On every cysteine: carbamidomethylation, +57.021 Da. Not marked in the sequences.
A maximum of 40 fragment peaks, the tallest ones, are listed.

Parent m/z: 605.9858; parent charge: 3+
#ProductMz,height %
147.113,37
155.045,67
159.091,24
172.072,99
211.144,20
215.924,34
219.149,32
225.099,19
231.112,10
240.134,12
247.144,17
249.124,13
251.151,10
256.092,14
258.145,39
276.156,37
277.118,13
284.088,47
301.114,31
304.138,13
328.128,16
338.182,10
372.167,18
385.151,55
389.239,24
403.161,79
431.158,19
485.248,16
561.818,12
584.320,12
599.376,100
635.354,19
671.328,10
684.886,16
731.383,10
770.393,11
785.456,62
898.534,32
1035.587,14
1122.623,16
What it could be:
1) GNEFVFSHLWPLIEK (0.99)
Elemental formula: C88H126N20O22; Theoretical neutral mass: 1814.9356 Da; Matched intensity: 75%; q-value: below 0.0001; Protein match: Isoamyl acetate-hydrolyzing esterase 1 homolog (IAH1, Q3SZ16); Organism: Bos taurus; Measured neutral mass: 1814.936 Da
Fragment assignments: [(147.11, "y1"), (155.05, "b2-NH3"), (159.09, "immonium W"), (172.07, "b2"), (211.14, "int. PL"), (219.15, "int. FV-CO"), (225.10, "int. SH"), (247.14, "int. FV"), (249.12, "int. EF-CO"), (251.15, "int. HL"), (258.15, "y2-H2O"), (276.16, "y2"), (277.12, "int. EF"), (284.09, "b3-NH3"), (301.11, "b3"), (338.18, "int. SHL"), (372.17, "int. FSH"), (389.24, "y3"), (431.16, "b4-NH3"), (485.25, "int. FSHL"), (561.82, "y9++"), (599.38, "y5"), (635.35, "y10++"), (684.89, "y11++"), (785.46, "y6"), (898.53, "y7"), (1122.62, "y9")]

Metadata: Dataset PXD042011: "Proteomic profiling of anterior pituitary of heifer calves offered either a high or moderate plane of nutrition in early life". The sample was taken from Bos taurus. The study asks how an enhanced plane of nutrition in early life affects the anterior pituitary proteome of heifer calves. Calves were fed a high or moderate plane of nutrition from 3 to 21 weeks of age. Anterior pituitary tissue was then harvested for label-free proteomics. Sample details: material: anterior pituitary; time: 21 weeks of age. The digesting enzyme was trypsin. Fragment spectra were generated by HCD and measured on Q Exactive HF.